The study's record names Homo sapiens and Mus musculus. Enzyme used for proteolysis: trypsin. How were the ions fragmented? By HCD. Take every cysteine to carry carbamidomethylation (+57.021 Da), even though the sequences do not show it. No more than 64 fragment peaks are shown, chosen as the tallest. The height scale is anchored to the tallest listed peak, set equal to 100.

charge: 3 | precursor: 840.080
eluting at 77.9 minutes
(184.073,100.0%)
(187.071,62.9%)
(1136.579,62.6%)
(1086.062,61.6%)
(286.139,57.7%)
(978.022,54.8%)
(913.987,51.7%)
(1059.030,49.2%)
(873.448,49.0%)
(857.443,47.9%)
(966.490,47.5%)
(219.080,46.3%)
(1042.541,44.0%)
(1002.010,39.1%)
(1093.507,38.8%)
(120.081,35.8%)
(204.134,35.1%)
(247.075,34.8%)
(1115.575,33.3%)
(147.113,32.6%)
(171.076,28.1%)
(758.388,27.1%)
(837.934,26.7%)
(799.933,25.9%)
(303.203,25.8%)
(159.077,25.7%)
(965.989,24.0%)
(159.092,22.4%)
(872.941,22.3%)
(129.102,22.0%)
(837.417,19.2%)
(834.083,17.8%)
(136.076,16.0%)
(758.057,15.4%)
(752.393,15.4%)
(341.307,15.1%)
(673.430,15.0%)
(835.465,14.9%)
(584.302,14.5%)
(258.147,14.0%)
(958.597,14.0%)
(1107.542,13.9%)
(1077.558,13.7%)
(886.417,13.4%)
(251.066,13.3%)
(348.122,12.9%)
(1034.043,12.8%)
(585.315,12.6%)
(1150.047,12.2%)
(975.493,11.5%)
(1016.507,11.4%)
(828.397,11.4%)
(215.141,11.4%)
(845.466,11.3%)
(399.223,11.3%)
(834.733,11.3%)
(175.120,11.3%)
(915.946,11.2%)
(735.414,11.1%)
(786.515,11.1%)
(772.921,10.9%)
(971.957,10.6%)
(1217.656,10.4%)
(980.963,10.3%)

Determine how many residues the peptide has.
The peptide has 21 residues.

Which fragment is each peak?
y1 = 175.12, y7 = 835.47, y12^2 = 735.41, y13^2 = 799.93, y14^2 = 857.44, y15^2 = 913.99, y16^2 = 978.02, y17^2 = 1042.54, y18^2 = 1086.06, y19^2 = 1136.58, y19^3 = 758.06, b2 = 247.08, b3 = 348.12, y18-NH3^2 = 1077.56, a2 = 219.08, precursor-H2O^3 = 834.08, immonium F = 120.08, y19^3 M+1 = 758.39

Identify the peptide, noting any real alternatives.
DMTSEQLDEILRDHTEIVFAR (99%)